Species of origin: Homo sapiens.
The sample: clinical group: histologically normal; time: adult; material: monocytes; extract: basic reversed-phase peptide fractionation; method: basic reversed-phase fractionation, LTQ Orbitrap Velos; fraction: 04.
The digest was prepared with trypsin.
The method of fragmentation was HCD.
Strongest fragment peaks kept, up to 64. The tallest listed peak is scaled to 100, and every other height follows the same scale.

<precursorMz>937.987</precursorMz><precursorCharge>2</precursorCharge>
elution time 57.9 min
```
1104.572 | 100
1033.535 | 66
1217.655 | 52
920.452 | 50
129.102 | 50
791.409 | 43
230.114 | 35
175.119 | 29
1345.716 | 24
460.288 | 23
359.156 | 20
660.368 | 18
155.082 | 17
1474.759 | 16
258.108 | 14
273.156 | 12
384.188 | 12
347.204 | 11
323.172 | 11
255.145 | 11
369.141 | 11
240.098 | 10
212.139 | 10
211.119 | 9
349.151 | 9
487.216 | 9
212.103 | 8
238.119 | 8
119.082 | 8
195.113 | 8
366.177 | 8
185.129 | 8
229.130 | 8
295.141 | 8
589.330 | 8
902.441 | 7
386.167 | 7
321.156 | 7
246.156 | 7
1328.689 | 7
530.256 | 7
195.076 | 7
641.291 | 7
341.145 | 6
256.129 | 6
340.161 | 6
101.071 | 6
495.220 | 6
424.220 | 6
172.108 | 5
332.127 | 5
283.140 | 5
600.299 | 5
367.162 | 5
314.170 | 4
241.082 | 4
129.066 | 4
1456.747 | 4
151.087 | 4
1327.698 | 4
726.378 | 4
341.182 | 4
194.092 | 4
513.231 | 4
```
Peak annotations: 175.119 -> y1 | 246.156 -> y2 | 347.204 -> y3 | 460.288 -> y4 | 589.330 -> y5 | 660.368 -> y6 | 791.409 -> y7 | 920.452 -> y8 | 1033.535 -> y9 | 1104.572 -> y10 | 1217.655 -> y11 | 1345.716 -> y12 | 1474.759 -> y13 | 172.108 -> b1 | 273.156 -> b2 | 530.256 -> b4 | 229.130 -> y2-NH3 | 902.441 -> y8-H2O | 1327.698 -> y12-H2O | 1328.689 -> y12-NH3 | 1456.747 -> y13-H2O | 255.145 -> b2-H2O | 256.129 -> b2-NH3 | 384.188 -> b3-NH3 | 513.231 -> b4-NH3 | 641.291 -> b5-NH3 | 185.129 -> internal LA | 212.103 -> internal TQ-H2O | 230.114 -> internal TQ | 240.098 -> internal QE-H2O | 258.108 -> internal QE | 314.170 -> internal ALE | 332.127 -> internal EMA | 341.145 -> internal TQE-H2O | 359.156 -> internal TQE | 386.167 -> internal QEQ | 487.216 -> internal TQEQ | 101.071 -> immonium Q
Plausible peptides:
1. [Carbamyl]-KTQEQLALEMAELTAR: 99%
Modifications: carbamylation on the N-terminus
Elemental formula: C78H135N23O28S
Theoretical neutral mass: 1873.9568 Da
Matched intensity: 75%
Cleavages seen: 15 of 15
Protein match: Moesin (MSN, P26038)
Position in protein: 412-427
Taxon: Homo sapiens
Observed mass: 1873.959 Da
Order taken from the database: none